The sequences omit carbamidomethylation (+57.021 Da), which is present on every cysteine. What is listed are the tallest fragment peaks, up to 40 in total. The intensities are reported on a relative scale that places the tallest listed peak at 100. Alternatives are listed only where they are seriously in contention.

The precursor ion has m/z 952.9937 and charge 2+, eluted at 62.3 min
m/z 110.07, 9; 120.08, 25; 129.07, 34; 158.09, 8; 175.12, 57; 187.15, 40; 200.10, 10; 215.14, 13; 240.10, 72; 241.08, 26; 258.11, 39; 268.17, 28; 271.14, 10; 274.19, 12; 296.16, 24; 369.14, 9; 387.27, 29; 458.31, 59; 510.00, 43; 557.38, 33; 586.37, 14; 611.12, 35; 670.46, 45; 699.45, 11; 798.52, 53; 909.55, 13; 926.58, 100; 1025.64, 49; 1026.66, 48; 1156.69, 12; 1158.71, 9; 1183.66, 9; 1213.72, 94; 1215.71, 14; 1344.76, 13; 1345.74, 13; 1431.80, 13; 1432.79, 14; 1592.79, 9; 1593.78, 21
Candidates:
- [+42.0106]-GTLCSMGMVQQLVALVR (99%)
Modifications: acetylation on the N-terminus | Calculated monoisotopic mass: 1903.9682 Da | Error: +2.4 ppm | Share of listed intensity explained: 52% | Backbone bonds with an ion: 11 of 16 | Protein match: Hsp70-binding protein 1 (HSPBP1, Q9NZL4) | Position in protein: 266-282 | Precursor neutral mass: 1903.973 Da | Order not fixed by the main ion series: G1-S5, M8-V9
Peak annotations:
mz,ion
158.09,y1-NH3
175.12,y1
187.15,int(TL-CO)
215.14,int(TL)
274.19,y2
296.16,b3-H2O
387.27,y3
458.31,y4
557.38,y5
670.46,y6
798.52,y7
909.55,y8-NH3
926.58,y8
1156.69,y10
1213.72,y11
1344.76,y12

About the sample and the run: Sample from Homo sapiens. Proteins were cut into peptides with trypsin. The spectra were recorded with HCD fragmentation.